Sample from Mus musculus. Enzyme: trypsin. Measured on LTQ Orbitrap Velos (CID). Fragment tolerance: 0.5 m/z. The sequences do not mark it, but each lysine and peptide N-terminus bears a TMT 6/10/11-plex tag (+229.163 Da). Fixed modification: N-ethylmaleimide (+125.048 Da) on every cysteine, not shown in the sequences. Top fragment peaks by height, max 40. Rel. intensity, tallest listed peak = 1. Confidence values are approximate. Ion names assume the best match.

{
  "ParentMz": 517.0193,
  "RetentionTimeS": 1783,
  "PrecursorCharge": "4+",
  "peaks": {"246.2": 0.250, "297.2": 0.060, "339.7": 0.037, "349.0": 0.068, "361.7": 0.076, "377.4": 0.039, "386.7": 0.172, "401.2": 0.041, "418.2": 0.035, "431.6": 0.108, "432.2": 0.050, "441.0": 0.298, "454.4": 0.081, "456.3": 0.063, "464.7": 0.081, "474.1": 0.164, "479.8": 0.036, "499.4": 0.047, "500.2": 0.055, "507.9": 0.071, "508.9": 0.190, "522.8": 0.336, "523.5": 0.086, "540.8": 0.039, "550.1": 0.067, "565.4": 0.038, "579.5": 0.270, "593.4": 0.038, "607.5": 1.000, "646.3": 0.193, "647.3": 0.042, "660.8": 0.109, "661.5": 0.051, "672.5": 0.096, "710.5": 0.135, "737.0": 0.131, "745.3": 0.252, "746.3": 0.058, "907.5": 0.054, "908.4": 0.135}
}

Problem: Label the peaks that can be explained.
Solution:
y(2) 246.2
b(3)++ 297.2
b(4)++ 361.7
y(4)-NH3 401.2
y(4) 418.2
b(10)+++ 441.0
b(7)++ 454.4
b(2) 456.3
b(11)+++ 474.1
b(8)++ 522.8
a(3) 565.4
b(9)++ 579.5
b(3) 593.4
b(14)+++ 607.5
y(5) 646.3
y(5) isotope 647.3
b(10)++ 660.8
y(12)++ 672.5
b(11)++ 710.5
y(13)++ 737.0
y(6) 745.3
y(6) isotope 746.3
b(7) 907.5
y(7) 908.4

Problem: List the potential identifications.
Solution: LIHEGGAHIYVCGDAR
Probability: 0.99

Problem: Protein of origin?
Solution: NADPH--cytochrome P450 reductase (Por, P37040), residues 619 to 634.

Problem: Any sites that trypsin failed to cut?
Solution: Missed cleavages: none.